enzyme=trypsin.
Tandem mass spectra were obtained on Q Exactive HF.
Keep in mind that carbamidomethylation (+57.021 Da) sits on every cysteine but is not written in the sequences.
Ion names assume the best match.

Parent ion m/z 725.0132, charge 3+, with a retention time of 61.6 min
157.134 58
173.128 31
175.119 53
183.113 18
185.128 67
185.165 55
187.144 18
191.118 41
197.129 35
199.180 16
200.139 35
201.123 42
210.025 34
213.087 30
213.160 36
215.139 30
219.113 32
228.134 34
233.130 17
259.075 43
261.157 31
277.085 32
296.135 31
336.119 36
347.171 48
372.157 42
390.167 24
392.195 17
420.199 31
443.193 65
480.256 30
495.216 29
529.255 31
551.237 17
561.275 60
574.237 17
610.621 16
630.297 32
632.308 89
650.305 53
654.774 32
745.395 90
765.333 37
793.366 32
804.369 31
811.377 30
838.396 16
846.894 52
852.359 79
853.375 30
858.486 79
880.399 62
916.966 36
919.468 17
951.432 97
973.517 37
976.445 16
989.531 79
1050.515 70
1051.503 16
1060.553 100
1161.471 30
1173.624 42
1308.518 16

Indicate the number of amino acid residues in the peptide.
Residues: 20.

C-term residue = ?
Lysine, K.

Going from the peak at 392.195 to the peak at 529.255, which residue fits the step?
Here the gap is 137.060, a match for histidine (H) with its residue mass of 137.059.

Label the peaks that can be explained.
y3 = 261.157; y4 = 392.195; y5 = 529.255; y6 = 630.297; y7 = 793.366; y8 = 880.399; y9 = 951.432; y10 = 1050.515; b2 = 219.113; b3 = 347.171; b9 = 976.445; a2 = 191.118

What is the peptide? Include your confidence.
FAQVTEENGFVASYTHMGGK, probable, 90%
Likely also present: EM[Oxidation]IAMLLAGGQGSR (2+, m/z 725.36): y1 = 175.119; b2 = 277.085; b3 = 390.167; y6 = 561.275; y7 = 632.308; y8 = 745.395; y9 = 858.486; y11 = 1060.553